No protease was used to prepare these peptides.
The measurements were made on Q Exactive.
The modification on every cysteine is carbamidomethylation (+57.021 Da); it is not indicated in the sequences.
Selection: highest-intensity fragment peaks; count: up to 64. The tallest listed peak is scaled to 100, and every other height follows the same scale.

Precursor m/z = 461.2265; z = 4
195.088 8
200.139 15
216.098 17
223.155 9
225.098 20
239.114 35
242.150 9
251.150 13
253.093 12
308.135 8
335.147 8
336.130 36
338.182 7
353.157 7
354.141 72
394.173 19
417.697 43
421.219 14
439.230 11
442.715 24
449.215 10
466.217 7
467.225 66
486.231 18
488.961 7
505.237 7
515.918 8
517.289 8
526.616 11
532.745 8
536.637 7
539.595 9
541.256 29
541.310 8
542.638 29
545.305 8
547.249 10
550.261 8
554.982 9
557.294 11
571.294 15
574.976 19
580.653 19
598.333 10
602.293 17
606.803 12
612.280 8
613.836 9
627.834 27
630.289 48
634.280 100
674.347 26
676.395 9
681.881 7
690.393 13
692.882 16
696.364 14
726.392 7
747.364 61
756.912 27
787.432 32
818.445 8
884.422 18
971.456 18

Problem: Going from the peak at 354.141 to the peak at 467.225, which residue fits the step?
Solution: Subtraction gives 113.084, which matches the residue mass of leucine or isoleucine (L/I) (113.084).

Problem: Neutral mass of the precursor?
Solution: 1840.877 Da, where the mass equals 4 times (m/z − 1.00728).

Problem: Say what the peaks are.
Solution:
y4+	547.249
y5+ +S	634.280
y6+ +I	747.364
y7+ +H	884.422
y7++	442.715
y8+ +S	971.456
y8++	486.231
y9++ +Q	550.261
y10++ +I	606.803
b2+ +TH	239.114
b3+ +D	354.141
b4+ +L	467.225
b5+ +Y	630.289
y9-H2O++	541.256
b3-H2O+	336.130
b4-H2O+	449.215
b5-H2O+	612.280
a4+	439.230
a5+	602.293
int QS	216.098
int HI-CO	223.155
int SH	225.098
int IQ	242.150
int HI	251.150
int HD	253.093
int QSH-H2O	335.147
int SHI	338.182
int QSH	353.157

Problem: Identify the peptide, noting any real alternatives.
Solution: THDLYIQSHISENRE [0.99]

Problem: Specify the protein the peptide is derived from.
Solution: Guanine deaminase (Gda, Q9R111, Mus musculus), residues 232 to 246.